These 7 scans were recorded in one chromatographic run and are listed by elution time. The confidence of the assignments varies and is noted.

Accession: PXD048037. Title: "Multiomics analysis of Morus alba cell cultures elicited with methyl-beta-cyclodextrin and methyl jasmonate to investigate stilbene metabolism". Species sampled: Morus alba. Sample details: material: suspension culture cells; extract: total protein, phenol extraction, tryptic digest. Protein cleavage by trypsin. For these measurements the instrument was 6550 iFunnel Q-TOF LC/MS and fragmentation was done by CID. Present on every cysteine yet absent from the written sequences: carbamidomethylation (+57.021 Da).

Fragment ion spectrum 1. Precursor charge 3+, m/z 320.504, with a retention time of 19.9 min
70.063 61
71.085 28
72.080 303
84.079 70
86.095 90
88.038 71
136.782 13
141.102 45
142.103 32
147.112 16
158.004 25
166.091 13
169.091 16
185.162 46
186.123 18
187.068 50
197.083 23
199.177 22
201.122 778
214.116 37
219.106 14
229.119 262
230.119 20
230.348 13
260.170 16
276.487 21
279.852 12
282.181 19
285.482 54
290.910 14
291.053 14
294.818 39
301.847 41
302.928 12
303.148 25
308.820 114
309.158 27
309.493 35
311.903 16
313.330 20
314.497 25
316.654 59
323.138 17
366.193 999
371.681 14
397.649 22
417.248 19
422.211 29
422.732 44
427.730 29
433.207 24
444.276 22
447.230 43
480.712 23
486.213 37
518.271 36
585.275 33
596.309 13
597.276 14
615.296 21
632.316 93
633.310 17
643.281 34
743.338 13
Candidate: no peptide assigned

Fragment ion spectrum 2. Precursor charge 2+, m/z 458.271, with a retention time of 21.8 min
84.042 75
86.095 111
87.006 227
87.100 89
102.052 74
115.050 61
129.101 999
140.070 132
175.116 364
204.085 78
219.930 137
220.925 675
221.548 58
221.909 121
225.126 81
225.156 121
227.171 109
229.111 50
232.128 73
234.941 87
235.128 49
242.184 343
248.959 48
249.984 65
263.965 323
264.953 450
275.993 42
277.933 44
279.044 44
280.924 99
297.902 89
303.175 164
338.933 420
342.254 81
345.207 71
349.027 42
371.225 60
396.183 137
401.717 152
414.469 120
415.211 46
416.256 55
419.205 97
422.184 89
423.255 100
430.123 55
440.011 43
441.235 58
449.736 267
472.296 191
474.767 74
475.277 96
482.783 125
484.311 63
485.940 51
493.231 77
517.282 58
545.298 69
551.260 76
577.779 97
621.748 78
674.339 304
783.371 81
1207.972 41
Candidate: KIEELQR (weak); or IKELEQR (very weak)
More than one peptide fits the precursor and some of the fragments.
Peak annotations under the best match: 84.042 [imm. E-H2O], 86.095 [imm. L/I], 175.116 [y1], 225.156 [b2-NH3], 242.184 [b2], 303.175 [y2], 371.225 [b3], 416.256 [y3], 545.298 [y4], 674.339 [y5]

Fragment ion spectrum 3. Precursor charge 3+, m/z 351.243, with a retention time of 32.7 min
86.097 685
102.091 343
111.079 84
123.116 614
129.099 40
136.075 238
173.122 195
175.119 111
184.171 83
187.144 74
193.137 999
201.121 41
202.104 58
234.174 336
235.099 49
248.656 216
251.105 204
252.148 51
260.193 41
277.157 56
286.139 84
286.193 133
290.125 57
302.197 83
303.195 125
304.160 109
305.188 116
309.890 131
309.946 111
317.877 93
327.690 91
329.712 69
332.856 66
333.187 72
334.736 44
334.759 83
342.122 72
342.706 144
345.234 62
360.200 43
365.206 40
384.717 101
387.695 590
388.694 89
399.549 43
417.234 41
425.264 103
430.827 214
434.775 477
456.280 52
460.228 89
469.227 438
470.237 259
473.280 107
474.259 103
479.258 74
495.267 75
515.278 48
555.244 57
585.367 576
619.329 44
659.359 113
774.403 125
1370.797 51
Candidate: unidentified

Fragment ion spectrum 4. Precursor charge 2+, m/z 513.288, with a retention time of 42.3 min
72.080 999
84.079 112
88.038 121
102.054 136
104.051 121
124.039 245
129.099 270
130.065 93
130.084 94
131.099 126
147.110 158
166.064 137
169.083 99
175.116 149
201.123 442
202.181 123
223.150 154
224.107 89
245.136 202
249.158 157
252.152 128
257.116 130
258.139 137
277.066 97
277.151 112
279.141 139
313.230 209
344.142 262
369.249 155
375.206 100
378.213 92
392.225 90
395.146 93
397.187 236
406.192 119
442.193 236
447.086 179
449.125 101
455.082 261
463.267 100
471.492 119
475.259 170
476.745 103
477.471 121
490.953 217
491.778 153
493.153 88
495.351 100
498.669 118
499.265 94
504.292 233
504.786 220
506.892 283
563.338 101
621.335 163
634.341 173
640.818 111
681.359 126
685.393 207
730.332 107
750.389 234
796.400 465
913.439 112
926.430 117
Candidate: unknown

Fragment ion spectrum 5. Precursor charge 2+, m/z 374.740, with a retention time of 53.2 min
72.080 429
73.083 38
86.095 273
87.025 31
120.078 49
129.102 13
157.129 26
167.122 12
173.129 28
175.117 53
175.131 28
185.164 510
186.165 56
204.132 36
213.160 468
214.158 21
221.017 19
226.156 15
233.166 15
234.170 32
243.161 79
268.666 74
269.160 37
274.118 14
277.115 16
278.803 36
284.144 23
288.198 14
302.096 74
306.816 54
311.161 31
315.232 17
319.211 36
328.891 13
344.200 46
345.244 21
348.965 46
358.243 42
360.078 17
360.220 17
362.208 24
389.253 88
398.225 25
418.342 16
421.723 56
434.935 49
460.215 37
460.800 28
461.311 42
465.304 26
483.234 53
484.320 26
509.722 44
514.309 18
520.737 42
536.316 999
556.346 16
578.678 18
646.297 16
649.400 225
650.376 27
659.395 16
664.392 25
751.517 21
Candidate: not identified

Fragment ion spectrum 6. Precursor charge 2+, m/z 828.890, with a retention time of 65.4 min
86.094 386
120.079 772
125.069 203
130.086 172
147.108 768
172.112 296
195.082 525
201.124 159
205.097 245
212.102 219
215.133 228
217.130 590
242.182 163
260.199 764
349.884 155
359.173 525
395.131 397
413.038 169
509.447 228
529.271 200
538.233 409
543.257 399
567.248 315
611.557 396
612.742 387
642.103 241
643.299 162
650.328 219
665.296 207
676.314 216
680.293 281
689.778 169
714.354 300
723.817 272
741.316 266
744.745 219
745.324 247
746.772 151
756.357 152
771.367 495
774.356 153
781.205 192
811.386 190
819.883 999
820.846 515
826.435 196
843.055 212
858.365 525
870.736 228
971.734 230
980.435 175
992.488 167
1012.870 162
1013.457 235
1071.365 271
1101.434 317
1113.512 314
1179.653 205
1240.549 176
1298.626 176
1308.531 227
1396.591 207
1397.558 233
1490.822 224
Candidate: no reliable match

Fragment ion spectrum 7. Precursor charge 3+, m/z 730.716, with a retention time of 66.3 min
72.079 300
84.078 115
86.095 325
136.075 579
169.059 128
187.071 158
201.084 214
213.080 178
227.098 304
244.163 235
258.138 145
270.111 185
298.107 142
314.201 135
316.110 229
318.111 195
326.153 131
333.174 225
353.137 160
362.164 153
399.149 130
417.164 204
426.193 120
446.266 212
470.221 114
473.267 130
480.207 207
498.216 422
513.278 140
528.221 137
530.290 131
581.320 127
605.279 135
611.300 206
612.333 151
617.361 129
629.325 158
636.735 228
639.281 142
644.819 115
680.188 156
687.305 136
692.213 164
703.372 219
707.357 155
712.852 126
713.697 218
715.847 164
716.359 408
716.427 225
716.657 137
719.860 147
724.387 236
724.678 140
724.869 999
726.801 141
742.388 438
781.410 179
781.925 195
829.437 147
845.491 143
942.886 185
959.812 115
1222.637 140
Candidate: unassigned